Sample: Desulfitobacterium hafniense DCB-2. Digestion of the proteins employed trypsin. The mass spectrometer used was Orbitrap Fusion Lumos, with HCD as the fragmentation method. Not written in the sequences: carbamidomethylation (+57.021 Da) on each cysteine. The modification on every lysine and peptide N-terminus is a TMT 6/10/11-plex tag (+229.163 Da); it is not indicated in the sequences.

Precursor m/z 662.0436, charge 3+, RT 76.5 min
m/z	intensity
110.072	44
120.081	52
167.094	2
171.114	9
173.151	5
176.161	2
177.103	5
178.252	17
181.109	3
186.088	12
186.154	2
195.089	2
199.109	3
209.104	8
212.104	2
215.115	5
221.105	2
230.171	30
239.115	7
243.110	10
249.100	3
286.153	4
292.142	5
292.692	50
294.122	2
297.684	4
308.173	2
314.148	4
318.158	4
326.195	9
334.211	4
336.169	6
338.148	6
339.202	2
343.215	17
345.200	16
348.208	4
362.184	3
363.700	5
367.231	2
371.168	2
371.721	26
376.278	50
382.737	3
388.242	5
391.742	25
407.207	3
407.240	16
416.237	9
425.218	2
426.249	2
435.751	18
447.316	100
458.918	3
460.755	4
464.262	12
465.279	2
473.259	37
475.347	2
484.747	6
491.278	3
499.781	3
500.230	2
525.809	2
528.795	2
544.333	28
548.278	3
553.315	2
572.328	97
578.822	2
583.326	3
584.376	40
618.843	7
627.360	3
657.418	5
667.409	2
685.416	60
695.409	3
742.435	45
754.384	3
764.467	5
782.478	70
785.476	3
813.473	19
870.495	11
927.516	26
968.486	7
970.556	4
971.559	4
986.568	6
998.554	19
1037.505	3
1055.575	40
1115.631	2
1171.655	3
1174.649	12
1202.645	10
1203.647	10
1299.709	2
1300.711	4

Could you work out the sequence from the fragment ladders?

A precursor at m/z 662.0436 with charge 3+ means a neutral mass of 1983.109 Da.

y series read C-terminus first; origin at water plus a proton (19.018):
y1 376.278: +357.260 = K(+229.16)
y2 447.316: +71.038 = A
y3 584.376: +137.060 = H
y5 782.478: +198.102 = possibly P + T
y7 986.568: +204.090 = possibly F + G
y? 1171.655: +185.087 = possibly A + N, or G + Q
Beyond the last y ion, up to the whole peptide (MH+): 812.46 = a gap (residues unknown)

b ions, from the N-terminus, starting at a proton (1.007):
b1 345.200: +344.193 = D with the terminal +229.16
b2 416.237: +71.037 = A
b3 473.259: +57.022 = G
b4 572.328: +99.069 = V
b5 685.416: +113.088 = L/I
b6 742.435: +57.019 = G
b7 813.473: +71.038 = A
b8 870.495: +57.022 = G
b9 927.516: +57.021 = G
b10 998.554: +71.038 = A
b11 1055.575: +57.021 = G
b12 1202.645: +147.070 = F
b13 1299.709: +97.064 = P

Across the two ladders, b 1299.709 to the complement of y 584.376: 101.04 = T

The match is DAGVIGAGGAGFPTHAK (calculated mass 1983.094 Da). The steps do not tell L from I, so the letters chosen there are not shown by the ladders.

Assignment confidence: 99%
Fragment assignments: y1 +K (376.278), y2 +A (447.316), y3 +H (584.376), y3++ (292.692), y4++ +T (343.215), y5 +P (782.478), y5++ (391.742), y6++ +F (465.279), y7 +G (986.568), y10 +GGA (1171.655), b1 +D (345.200), b2 +A (416.237), b3 +G (473.259), b4 +V (572.328), b5 +I (685.416), b6 +G (742.435), b7 +A (813.473), b8 +G (870.495), b9 +G (927.516), b10 +A (998.554), b11 +G (1055.575), b12 +F (1202.645), b13 +P (1299.709), y4-H2O++ (334.211), y5-H2O (764.467), y5-H2O++ (382.737), b5-H2O (667.409), a2 (388.242), a4 (544.333), a5 (657.418), a7 (785.476), a10 (970.556), a12 (1174.649), int IG (171.114), int HA-CO (181.109), int GAG (186.088), int PT (199.109), int HA (209.104), int TH-H2O (221.105), int TH (239.115), int GAGG (243.110), int PTH-H2O (318.158), int PTH (336.169), int PTHA (407.207), imm(H) (110.072), imm(F) (120.081), whole tag (230.171), a10 13C (971.559), b12 13C (1203.647)